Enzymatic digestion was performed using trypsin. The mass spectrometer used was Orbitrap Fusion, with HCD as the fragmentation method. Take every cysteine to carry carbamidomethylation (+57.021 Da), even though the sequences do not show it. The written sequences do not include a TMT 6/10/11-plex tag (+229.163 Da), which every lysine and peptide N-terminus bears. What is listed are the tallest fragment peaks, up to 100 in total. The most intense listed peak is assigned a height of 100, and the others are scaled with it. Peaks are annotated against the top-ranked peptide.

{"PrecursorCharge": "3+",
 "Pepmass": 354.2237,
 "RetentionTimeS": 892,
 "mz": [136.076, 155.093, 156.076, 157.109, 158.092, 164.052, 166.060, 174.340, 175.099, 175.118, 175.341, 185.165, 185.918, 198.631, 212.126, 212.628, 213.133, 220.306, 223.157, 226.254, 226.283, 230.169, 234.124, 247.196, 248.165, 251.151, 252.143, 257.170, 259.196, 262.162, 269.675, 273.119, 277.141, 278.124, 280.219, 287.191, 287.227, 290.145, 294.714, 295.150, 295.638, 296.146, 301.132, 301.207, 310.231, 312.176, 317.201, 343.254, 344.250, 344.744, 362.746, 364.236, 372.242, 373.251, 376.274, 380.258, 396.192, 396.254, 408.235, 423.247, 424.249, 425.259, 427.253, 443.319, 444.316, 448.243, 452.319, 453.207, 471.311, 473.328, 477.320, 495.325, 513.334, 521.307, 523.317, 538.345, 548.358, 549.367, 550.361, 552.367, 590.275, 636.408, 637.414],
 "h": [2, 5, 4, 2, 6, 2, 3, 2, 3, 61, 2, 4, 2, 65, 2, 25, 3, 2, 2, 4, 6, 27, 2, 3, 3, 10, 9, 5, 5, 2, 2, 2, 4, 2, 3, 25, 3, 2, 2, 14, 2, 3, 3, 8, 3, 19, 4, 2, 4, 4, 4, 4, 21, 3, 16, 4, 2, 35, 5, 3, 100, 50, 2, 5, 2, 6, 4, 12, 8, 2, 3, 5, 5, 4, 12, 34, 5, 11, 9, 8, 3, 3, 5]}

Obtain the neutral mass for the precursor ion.
1059.649 Da [(m/z − 1.00728) × 3].

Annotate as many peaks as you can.
175.118 y1+; 312.176 y2+; 425.259 y3+; 213.133 y3++; 538.345 y4+; 269.675 y4++; 637.414 y5+; 287.191 b1+; 424.249 b2+; 212.628 b2++; 523.317 b3+; 262.162 b3++; 636.408 b4+; 157.109 y1-H2O+; 158.092 y1-NH3+; 295.150 y2-NH3+; 408.235 y3-NH3+; 259.196 a1+; 396.254 a2+; 495.325 a3+; 223.157 int(LH-CO); 251.151 int(LH); 364.236 int(LLH); 230.169 tag ion

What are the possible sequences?
GHVLLHR - 0.99

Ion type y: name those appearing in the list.
y1, y2, y3, y4 and y5.